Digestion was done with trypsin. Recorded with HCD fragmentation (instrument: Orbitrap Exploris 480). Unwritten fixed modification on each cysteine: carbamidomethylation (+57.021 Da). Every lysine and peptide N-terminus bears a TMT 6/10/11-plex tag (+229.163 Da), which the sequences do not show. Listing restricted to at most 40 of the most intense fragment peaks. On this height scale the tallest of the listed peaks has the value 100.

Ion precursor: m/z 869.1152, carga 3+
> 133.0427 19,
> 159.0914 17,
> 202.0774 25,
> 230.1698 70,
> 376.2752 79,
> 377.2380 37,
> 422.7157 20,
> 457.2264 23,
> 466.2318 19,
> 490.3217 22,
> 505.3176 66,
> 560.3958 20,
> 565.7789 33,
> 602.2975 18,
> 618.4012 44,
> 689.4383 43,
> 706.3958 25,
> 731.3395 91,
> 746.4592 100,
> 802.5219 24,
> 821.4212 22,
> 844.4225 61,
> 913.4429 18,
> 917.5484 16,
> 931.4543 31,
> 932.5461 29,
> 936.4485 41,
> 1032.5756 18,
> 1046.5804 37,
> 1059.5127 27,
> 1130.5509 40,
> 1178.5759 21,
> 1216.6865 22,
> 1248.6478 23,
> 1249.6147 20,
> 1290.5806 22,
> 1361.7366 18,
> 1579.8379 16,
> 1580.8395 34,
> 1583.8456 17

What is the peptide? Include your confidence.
{"EN(+0.98)GAELSQACVGINWGAIEK": "good"}

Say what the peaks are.
y1 at 376.2752 | y2 at 505.3176 | y3 at 618.4012 | y4 at 689.4383 | y5 at 746.4592 | y6 at 932.5461 | y7 at 1046.5804 | y9 at 1216.6865 | b4 at 602.2975 | b5 at 731.3395 | b6 at 844.4225 | b7 at 931.4543 | b8 at 1059.5127 | b9 at 1130.5509 | b10 at 1290.5806 | b7-H2O at 913.4429 | imm(C(cam)) at 133.0427 | imm(W) at 159.0914 | intact tag at 230.1698

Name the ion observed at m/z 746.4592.
m/z 746.4592 is y5: the last 5 residues (GAIEK), charge 1+.

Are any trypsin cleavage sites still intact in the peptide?
No.